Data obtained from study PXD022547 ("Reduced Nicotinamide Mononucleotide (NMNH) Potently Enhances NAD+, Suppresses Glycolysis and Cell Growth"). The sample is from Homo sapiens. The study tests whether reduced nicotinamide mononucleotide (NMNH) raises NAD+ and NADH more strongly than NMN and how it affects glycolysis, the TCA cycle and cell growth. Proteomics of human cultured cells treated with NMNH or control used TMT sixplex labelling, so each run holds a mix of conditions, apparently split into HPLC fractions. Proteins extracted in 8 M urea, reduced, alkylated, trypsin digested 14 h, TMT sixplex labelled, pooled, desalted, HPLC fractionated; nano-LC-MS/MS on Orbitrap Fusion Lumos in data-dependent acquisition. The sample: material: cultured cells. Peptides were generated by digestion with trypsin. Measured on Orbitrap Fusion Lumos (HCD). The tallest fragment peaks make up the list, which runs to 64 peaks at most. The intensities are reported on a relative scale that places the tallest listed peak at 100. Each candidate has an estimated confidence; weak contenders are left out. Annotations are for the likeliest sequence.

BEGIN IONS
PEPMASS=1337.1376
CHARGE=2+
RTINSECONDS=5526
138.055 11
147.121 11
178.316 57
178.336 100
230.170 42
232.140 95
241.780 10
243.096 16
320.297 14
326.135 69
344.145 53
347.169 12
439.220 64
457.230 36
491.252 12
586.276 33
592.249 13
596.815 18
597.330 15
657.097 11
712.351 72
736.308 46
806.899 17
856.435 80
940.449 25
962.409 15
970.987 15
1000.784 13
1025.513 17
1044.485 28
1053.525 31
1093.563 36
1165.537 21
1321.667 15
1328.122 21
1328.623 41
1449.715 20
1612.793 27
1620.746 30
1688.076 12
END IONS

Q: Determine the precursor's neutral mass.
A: It is 2672.261 Da, since (m/z − 1.00728) × 2 gives that value.

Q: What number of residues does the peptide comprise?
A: Length: 21 residues.

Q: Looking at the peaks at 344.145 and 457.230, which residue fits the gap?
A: Taking the difference yields 113.085, in agreement with leucine or isoleucine (L/I), residue mass 113.084.

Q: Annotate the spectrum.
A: whole tag = 230.170, y2 = 232.140, b2 = 243.096, b3-H2O = 326.135, b3 = 344.145, y3 = 347.169, b4-H2O = 439.220, b4 = 457.230, TLEF internal = 491.252, b5 = 586.276, y5 = 592.249, y7 = 736.308, y12++ = 806.899, y13++ = 856.435, b8 = 962.409, y8 = 1093.563, y10 = 1321.667, parent-H2O++ = 1328.122, parent-NH3++ = 1328.623, y11 = 1449.715, y12 = 1612.793

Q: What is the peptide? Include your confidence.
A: {"[Acetyl]-AETLEFNDVYQEVK[TMT6plex]GSMNDGR": "high, 99%"}

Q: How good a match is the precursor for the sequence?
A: Compared with the calculated m/z (1337.1368), the error amounts to +0.6 ppm.

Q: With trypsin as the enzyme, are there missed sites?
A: Missed after K14; count 1.

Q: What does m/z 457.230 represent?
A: m/z 457.230 is assigned as b4, that is, the first 4 residues (AETL), charge 1+.